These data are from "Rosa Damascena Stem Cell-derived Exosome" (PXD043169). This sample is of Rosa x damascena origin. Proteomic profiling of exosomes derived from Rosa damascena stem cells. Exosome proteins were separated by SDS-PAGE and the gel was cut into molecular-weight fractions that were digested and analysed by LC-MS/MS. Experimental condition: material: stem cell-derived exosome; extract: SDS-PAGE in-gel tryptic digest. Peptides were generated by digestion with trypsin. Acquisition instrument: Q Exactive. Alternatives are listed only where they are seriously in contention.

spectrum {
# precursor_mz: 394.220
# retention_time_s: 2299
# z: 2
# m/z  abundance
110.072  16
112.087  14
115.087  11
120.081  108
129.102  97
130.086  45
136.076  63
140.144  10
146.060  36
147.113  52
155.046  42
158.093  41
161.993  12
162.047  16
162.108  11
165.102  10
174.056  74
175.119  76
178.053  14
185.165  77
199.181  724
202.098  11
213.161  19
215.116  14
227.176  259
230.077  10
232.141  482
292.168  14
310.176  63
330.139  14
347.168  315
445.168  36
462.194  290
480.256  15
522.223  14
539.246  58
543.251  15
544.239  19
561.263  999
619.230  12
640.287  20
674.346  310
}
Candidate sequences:
#1 LLVDDGR	high
Mods: none
Protein match: Alpha-mannosidase (RchiOBHm_Chr2g0099201, A0A2P6RLT0)
Neutral mass: 786.425 Da
Annotated peaks: imm R-NH3 112.087; y_1-NH3 158.093; y_1 175.119; int. LV-CO 185.165; a_2 199.181; int. LV 213.161; y_2-NH3 215.116; b_2 227.176; y_2 232.141; y_3-NH3 330.139; y_3 347.168; y_4-NH3 445.168; y_4 462.194; y_5-H2O 543.251; y_5-NH3 544.239; y_5 561.263; y_6 674.346